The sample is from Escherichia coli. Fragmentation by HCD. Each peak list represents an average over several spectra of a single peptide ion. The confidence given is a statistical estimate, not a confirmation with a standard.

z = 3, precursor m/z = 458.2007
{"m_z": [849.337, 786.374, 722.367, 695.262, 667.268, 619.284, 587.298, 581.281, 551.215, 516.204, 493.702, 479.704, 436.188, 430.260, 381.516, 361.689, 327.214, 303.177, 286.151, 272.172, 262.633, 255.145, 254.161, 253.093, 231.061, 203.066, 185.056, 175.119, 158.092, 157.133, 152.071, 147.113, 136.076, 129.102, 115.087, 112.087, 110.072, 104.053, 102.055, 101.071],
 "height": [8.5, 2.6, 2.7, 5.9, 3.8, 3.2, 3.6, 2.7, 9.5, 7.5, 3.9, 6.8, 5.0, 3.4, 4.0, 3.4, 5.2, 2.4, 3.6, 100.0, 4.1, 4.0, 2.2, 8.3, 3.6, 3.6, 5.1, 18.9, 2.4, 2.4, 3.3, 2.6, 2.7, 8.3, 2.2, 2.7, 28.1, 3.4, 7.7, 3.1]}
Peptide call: DDERY(ox)PGHDPR
How sure: 0.99
Lower-ranked matches: none in contention
Monoisotopic mass: 1371.5804 Da
Share of listed intensity explained: 78%
Organism: Escherichia coli
Peak labels: 102.055 immonium E | 110.072 immonium H | 112.087 immonium R-17 | 136.076 immonium Y | 158.092 y1-17 | 175.119 y1 | 203.066 a2 | 231.061 b2 | 253.093 int. HD | 254.161 y2-18 | 255.145 y2-17 | 262.633 y4^2 | 272.172 y2 | 286.151 int. ER | 381.516 y9^3 | 493.702 b8^2 | 516.204 b4 | 551.215 b9^2 | 581.281 y5 | 667.268 a5 | 695.262 b5 | 849.337 b7